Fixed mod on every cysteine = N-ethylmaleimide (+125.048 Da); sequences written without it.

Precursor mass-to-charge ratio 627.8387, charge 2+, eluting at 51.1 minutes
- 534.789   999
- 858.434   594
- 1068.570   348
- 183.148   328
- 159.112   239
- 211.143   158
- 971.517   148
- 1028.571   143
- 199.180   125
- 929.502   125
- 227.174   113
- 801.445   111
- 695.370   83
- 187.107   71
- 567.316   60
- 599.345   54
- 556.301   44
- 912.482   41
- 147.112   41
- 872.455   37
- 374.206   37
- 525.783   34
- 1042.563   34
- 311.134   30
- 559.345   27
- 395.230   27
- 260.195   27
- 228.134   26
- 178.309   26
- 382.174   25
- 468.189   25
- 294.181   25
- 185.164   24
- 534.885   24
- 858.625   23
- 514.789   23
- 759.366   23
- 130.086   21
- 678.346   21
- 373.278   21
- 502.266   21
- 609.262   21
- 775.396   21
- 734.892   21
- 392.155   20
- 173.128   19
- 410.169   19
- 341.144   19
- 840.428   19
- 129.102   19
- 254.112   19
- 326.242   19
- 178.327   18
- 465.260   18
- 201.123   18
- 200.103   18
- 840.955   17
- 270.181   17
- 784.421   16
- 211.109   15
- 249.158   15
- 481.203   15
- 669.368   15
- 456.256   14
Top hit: SVPIYQTATFK
Est. probability: 99%
Chemical formula: C59H91N13O17 | Monoisotopic mass: 1253.6656 Da | Precursor mass error: -2.2 ppm | Cleavages seen: 8 of 10 | Measured neutral mass: 1253.663 Da
What each peak is: y1-H2O 129.102 | y1-NH3 130.086 | y1 147.112 | a2 159.112 | int(PI-CO) 183.148 | b2 187.107 | int(PI) 211.143 | y2 294.181 | int(PIY) 374.206 | y3 395.230 | int(PIYQ) 502.266 | y9-H2O²⁺ 525.783 | y9²⁺ 534.789 | y5 567.316 | y6-NH3 678.346 | y6 695.370 | y7-H2O 840.428 | y7 858.434 | y8 971.517 | y9 1068.570

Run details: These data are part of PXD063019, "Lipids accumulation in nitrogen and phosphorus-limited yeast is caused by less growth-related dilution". Organisms in this study: Yarrowia lipolytica and Rhodotorula toruloides. Sample conditions: strain: IFO0880; material: cells; method: label-free data-dependent acquisition, Orbitrap Fusion Lumos. Enzymatic digestion was performed using trypsin. The technique used to fragment the peptides was HCD.